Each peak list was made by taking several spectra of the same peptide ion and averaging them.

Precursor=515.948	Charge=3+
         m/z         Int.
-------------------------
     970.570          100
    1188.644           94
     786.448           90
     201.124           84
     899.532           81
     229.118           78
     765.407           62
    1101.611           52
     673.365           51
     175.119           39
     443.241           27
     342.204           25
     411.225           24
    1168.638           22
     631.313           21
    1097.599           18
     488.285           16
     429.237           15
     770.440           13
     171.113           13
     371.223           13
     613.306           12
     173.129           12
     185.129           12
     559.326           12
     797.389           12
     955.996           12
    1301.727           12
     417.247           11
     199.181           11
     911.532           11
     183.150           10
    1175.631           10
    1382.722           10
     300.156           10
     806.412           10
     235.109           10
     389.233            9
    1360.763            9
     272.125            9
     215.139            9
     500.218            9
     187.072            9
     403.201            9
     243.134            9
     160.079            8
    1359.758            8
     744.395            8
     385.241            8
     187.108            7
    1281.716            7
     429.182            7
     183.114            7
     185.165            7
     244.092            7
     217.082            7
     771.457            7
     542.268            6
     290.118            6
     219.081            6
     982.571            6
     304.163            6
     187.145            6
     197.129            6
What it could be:
1. DLLSM(+15.99)ALINAALER [uncertain, 50%]
2. DLLSM(+15.99)AIINAALER [uncertain, 50%]
Identified fragments (top candidate):
175.12,y1
304.16,y2
417.25,y3
488.29,y4
559.33,y5
673.37,y6
786.45,y7
899.53,y8
970.57,y9
229.12,b2
342.20,b3
429.24,b4
411.23,b4-H2O
201.12,a2
185.13,int(AL)
215.14,int(LE-CO)
219.08,int(M(+15.99)A)
243.13,int(LE)

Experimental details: The sample was obtained from Escherichia coli. Fragment ions were generated by HCD.